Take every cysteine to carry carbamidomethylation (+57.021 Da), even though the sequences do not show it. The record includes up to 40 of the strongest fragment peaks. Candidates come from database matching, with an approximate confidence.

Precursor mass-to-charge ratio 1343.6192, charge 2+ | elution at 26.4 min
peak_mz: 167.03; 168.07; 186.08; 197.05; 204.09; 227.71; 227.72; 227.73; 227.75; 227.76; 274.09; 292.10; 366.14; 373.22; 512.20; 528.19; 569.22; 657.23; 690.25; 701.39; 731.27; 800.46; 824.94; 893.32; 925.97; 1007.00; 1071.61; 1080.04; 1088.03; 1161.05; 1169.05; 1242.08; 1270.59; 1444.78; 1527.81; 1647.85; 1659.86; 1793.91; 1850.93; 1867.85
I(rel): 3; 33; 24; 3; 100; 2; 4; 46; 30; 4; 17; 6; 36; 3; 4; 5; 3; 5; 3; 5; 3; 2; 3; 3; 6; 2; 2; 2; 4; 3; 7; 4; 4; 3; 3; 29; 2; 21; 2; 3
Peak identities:
- y(3)+ +PTR, 373.22
- y(6)+ +ITN, 701.39
- y(7)+ +V, 800.46
- y(10)+ +GTL, 1071.61
- ox HexNAc-2H2O, 168.07
- ox HexNAc-H2O, 186.08
- ox HexNAc, 204.09
- ox HexHexNAc, 366.14
- ox HexHexNAcFuc, 512.20
- ox Hex2HexNAc, 528.19
- Y2++, 925.97
- Y3++, 1007.00
- Y4++, 1088.03
- Y5++, 1169.05
- Y0+, 1444.78
- Y1+, 1647.85
- Y1+Fuc+, 1793.91
- Y2+, 1850.93
Assignment: ANSTGTLVITNPTR, glycosylated (about 1241 Da of glycan, composition uncertain), probability 90%
Neutral mass: 2685.224 Da

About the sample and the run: Peptides were produced with trypsin as the protease. Fragmentation method: HCD.